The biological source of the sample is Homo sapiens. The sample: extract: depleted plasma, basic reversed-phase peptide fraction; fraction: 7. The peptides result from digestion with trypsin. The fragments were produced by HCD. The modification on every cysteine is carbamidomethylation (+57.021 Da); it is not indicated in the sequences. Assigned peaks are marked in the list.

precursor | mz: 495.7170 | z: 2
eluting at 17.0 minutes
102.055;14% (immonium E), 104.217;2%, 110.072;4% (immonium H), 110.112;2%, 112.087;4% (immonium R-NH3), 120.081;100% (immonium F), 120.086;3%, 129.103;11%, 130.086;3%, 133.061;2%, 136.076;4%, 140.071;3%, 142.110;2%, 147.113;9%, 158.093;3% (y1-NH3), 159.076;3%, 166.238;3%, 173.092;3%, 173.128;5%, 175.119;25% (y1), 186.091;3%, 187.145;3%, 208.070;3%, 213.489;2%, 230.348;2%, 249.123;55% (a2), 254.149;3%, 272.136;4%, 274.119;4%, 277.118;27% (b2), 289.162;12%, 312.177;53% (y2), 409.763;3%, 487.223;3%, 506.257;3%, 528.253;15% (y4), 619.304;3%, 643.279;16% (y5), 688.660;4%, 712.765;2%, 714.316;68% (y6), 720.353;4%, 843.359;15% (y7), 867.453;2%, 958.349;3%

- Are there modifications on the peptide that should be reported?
  No, none to report.

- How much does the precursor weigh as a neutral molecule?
  Take the m/z, subtract 1.00728, multiply what remains by 2, and you get 989.419 Da.

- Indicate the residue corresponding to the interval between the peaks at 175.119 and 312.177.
  gap=137.058; residue=histidine (H); residue mass=137.059

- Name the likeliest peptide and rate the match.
  FEADTDHR
Confidence in the match: 0.99

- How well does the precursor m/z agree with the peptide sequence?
  The m/z calculates to 495.7174, so the error is -0.8 ppm.

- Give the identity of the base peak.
  Assignment for m/z 120.081: immonium F, i.e. the immonium ion of phenylalanine.

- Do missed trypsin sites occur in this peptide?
  The peptide contains none.